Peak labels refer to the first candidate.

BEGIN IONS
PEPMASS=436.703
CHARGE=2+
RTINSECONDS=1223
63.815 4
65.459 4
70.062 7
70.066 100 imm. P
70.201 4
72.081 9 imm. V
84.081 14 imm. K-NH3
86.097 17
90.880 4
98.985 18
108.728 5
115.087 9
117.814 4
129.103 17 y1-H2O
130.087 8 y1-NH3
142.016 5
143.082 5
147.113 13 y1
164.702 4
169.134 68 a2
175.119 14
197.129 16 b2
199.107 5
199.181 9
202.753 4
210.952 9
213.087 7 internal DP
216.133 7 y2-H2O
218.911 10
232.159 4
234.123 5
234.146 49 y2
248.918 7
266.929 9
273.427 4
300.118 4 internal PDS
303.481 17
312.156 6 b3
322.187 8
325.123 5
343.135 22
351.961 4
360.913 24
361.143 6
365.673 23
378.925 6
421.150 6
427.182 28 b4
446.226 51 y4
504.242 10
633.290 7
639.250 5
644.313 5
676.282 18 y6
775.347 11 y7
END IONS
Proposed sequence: PVDDPDSK
Certainty: secure, 99%
Calculated mass: 871.3923 Da | Backbone bonds with an ion: 6 of 7 | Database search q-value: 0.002 | Measured neutral mass: 871.391 Da

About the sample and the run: Sample source (organism): Drosophila melanogaster. Digestion of the proteins employed trypsin. Spectra were recorded on Q Exactive HF using HCD fragmentation.